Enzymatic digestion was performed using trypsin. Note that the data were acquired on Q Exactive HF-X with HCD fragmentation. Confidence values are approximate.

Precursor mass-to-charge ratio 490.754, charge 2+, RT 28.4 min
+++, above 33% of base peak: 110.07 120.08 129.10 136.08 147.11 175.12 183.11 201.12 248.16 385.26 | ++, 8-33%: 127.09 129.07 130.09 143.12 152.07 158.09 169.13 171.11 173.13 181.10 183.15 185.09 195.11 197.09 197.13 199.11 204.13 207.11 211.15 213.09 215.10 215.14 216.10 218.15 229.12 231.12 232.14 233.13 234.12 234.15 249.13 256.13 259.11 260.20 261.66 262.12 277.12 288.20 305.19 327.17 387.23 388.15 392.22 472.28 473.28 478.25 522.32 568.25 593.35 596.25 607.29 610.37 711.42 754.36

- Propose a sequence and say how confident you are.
  [Gln->pyro-Glu]-QFEAHPLR, almost certain, 99%

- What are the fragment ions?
  110.07 H immonium; 120.08 F immonium; 158.09 y(1)-NH3; 175.12 y(1); 231.12 a(2); 259.11 b(2); 261.66 y(4)++; 288.20 y(2); 385.26 y(3); 388.15 b(3); 522.32 y(4); 568.25 a(5); 593.35 y(5); 596.25 b(5)

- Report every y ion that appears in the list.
  y1, y2, y3, y4 and y5.

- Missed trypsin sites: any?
  It has none.

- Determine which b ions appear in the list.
  b2, b3 and b5.

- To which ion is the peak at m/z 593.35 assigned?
  You are looking at y(5) at m/z 593.35, which corresponds to the last 5 residues (AHPLR), charge 1+.